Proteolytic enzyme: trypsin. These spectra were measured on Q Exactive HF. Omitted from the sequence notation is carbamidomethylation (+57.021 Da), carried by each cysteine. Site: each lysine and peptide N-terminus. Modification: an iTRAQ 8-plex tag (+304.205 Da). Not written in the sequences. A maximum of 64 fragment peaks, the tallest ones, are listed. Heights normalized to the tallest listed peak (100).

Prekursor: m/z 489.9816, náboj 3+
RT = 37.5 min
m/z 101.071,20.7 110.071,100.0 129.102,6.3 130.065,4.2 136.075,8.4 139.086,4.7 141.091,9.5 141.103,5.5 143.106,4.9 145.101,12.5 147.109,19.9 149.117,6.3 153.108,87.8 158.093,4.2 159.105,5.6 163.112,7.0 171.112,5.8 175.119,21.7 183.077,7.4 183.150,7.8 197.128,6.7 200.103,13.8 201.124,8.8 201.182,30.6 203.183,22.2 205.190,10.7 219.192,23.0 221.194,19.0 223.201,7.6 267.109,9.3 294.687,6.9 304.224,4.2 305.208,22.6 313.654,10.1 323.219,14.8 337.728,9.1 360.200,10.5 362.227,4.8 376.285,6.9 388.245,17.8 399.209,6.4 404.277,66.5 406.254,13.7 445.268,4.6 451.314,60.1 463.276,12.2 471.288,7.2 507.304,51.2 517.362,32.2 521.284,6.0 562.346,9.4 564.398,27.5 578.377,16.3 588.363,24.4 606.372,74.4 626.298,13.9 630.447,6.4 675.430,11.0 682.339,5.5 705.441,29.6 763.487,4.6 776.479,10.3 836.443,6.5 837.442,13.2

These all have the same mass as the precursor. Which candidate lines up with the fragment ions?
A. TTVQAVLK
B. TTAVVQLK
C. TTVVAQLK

C, peptide TTVVAQLK.

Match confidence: near certain, 99%
Explained peaks: b(3) 606.37; y(1) 451.31; b(2) 507.30; b(4) 705.44; y(2) 564.40; b(3)-18 588.36; intact tag 305.21; immonium Q 101.07; a(3) 578.38; b(1) 406.25; y(3)-17 675.43; b(5) 776.48; y(4) 763.49